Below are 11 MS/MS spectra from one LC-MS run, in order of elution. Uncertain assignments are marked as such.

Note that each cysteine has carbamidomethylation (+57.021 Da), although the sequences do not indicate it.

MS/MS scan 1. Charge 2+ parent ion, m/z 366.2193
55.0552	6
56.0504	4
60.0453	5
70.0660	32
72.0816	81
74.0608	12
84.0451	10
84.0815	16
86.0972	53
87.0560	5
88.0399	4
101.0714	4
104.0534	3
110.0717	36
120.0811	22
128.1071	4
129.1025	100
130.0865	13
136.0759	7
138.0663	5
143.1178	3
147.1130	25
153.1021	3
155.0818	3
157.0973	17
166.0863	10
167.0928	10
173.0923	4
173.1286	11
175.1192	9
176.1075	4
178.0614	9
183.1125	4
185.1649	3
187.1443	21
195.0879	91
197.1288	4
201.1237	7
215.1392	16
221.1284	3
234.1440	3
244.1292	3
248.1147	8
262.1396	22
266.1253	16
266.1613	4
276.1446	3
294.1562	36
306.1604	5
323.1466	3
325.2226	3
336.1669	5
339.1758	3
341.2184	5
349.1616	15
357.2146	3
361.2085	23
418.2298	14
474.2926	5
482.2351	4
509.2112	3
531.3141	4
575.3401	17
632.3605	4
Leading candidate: GVTIVDK
Confidence: favoured, 80%
Lower-ranked matches: other, outside chance, 20%
Peak assignments:
72.0816  immonium V
74.0608  immonium T
84.0815  immonium K-NH3
86.0972  immonium L/I
88.0399  immonium D
129.1025  a2
130.0865  y1-NH3
147.1130  y1
157.0973  b2
173.1286  internal-VT-CO
183.1125  internal-VT-H2O
187.1443  internal-TI-CO
197.1288  internal-TI-H2O
201.1237  internal-VT
215.1392  internal-TI
244.1292  y2-H2O
262.1396  y2
357.2146  parent-H2O++
361.2085  y3
474.2926  y4
575.3401  y5

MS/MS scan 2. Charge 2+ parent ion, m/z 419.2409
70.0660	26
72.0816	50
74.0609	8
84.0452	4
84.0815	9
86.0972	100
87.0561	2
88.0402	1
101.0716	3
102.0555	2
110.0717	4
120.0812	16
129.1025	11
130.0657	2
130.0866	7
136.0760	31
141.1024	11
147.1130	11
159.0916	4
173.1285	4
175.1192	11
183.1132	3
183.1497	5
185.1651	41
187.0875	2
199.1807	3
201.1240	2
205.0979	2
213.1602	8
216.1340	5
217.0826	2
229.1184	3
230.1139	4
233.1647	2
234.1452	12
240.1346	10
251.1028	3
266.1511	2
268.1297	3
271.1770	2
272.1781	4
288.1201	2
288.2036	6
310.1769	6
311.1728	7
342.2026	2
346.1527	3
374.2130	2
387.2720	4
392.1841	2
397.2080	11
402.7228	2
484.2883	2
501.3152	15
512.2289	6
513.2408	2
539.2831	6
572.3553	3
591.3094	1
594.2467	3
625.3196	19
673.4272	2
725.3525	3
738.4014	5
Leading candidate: unidentified

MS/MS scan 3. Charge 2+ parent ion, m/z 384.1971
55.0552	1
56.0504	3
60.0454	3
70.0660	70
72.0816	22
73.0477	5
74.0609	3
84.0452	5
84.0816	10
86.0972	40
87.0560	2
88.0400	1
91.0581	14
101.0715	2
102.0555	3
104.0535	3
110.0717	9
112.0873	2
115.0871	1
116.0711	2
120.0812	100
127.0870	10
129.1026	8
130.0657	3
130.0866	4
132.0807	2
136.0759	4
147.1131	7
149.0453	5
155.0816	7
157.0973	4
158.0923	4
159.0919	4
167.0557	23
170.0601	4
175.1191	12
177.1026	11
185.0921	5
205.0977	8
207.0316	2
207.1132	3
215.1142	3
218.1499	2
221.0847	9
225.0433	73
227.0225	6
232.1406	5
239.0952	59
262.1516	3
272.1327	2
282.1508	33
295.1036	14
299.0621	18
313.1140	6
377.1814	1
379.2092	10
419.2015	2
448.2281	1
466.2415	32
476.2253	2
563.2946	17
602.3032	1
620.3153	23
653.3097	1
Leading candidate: FGPSFGR
Confidence: probable, 90%
PTMs: none
Intensity explained: 48%
Peak assignments:
60.0454  immonium S
70.0660  immonium P
112.0873  immonium R-NH3
120.0812  immonium F
127.0870  internal-GP-CO
155.0816  internal-GP
157.0973  internal-PS-CO
158.0923  y1-NH3
175.1191  y1
177.1026  a2
185.0921  internal-PS
205.0977  b2
215.1142  y2-NH3
232.1406  y2
282.1508  y5++
379.2092  y3
448.2281  y4-H2O
466.2415  y4
563.2946  y5
602.3032  y6-H2O
620.3153  y6

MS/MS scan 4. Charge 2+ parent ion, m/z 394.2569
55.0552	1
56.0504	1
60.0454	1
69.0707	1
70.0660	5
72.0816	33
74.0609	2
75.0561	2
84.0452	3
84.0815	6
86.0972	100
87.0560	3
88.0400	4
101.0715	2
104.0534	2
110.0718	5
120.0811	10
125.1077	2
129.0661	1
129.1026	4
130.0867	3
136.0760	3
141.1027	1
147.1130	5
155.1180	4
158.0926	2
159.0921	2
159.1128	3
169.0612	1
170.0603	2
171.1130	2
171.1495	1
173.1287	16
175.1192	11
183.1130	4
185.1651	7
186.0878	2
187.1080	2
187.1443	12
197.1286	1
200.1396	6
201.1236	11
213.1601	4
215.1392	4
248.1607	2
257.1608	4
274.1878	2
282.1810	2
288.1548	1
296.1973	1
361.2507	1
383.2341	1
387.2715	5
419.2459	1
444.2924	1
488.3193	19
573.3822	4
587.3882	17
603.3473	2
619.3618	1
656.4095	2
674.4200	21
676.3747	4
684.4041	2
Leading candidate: LSVTLVR
Confidence: probable, 95%
PTMs: none
Intensity explained: 73%
Peak assignments:
60.0454  immonium S
72.0816  immonium V
74.0609  immonium T
86.0972  immonium L/I
158.0926  y1-NH3
159.1128  internal-SV-CO
173.1287  a2
175.1192  y1
183.1130  b2-H2O
185.1651  internal-LV-CO
187.1080  internal-SV
187.1443  internal-TL-CO
197.1286  internal-TL-H2O
201.1236  b2
213.1601  internal-LV
215.1392  internal-TL
257.1608  y2-NH3
274.1878  y2
282.1810  b3-H2O
288.1548  internal-SVT
387.2715  y3
488.3193  y4
587.3882  y5
656.4095  y6-H2O
674.4200  y6

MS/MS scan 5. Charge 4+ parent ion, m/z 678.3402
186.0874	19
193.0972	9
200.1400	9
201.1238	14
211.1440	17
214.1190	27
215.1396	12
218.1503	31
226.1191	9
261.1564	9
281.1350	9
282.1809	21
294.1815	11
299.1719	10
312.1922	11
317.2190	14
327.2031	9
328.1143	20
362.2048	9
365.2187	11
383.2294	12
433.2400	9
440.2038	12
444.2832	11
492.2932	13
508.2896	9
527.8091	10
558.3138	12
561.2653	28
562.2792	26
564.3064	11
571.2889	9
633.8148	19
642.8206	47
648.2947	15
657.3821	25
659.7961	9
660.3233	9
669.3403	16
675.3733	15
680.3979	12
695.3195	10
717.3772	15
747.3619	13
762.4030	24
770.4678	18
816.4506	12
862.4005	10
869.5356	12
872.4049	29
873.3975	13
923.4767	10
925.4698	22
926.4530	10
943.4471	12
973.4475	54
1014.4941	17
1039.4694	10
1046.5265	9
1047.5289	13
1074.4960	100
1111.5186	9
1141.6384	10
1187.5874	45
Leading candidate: unidentified

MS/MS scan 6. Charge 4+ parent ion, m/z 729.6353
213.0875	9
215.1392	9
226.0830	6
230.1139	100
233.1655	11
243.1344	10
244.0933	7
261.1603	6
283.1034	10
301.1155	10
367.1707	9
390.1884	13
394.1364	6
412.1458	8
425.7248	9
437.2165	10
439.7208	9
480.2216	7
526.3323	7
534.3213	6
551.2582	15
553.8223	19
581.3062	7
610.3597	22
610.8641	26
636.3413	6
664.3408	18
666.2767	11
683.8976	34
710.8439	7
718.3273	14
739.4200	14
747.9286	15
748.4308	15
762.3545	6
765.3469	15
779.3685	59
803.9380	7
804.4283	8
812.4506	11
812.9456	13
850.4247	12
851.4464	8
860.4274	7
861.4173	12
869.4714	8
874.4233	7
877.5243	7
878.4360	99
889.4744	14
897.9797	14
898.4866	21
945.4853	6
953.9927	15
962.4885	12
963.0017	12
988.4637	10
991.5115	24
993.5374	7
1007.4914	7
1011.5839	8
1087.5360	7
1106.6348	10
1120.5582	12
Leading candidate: no peptide assigned

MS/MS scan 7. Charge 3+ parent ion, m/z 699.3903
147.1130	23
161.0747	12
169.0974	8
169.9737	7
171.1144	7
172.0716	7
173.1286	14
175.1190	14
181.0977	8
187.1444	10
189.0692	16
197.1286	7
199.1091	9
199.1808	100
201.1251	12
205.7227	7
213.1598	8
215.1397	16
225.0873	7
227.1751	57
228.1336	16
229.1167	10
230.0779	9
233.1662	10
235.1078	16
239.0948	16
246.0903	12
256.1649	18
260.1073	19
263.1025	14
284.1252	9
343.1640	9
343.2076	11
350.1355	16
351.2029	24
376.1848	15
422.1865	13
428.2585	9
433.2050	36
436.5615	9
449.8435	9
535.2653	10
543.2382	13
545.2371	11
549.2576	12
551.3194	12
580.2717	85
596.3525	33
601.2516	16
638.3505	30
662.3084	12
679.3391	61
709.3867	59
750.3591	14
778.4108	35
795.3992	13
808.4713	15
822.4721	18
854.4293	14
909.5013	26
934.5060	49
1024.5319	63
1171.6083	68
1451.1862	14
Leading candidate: no reliable match
Several fragments fit a peptide of similar m/z: GMAMNLDVDNVGVVVFGNDK/3 at m/z 698.67, with y1 147.1130, b2 189.0692, b3 260.1073, y3 376.1848, y4 433.2050, y5 580.2717, y6 679.3391, y7 778.4108

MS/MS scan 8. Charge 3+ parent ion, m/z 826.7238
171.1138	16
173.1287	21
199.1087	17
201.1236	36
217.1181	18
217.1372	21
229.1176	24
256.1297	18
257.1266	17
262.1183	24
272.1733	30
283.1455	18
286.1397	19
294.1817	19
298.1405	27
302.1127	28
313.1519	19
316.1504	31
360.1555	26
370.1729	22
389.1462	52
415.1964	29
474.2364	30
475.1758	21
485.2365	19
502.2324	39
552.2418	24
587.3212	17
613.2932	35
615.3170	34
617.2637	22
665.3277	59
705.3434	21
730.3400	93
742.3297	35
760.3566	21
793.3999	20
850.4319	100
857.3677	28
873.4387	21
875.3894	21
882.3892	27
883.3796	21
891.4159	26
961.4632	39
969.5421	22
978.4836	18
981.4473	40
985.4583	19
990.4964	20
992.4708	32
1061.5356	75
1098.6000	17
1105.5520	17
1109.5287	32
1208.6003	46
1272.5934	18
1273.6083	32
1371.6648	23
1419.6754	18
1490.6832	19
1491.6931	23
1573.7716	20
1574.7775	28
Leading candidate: none found
Several fragments fit a peptide of similar m/z: GELDHLPEVAFYMQGGIDDVFK/3 at m/z 827.40, with y2 294.1817, b5 552.2418, b6 665.3277, y8 850.4319, b8 891.4159, y9 978.4836, y10 1109.5287, b11 1208.6003, y11 1272.5934, b12 1371.6648

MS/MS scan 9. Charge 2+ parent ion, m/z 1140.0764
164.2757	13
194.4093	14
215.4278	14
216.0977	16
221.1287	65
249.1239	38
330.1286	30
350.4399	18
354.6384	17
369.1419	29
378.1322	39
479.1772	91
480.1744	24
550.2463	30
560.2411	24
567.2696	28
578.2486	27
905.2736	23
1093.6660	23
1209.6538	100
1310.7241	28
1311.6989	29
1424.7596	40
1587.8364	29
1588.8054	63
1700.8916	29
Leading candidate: no confident match

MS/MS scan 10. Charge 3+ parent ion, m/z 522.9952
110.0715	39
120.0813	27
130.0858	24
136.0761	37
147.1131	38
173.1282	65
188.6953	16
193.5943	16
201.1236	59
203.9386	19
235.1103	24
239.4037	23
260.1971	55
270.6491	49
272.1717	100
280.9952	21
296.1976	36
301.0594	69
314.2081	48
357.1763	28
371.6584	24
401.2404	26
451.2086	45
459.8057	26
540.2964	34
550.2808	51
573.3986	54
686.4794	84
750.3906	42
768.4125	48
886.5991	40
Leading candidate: no confident match

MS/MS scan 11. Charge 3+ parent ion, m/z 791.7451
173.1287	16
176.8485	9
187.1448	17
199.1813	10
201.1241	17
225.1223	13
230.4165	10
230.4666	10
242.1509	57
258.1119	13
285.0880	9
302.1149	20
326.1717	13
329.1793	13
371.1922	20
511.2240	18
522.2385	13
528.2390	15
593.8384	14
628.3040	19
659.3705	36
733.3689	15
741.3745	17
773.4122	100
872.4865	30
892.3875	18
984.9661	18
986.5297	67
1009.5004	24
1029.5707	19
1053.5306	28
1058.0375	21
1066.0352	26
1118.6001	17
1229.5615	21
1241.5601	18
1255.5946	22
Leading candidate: none found

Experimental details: Proteins were cut into peptides with trypsin. The experiment used HCD for fragmentation.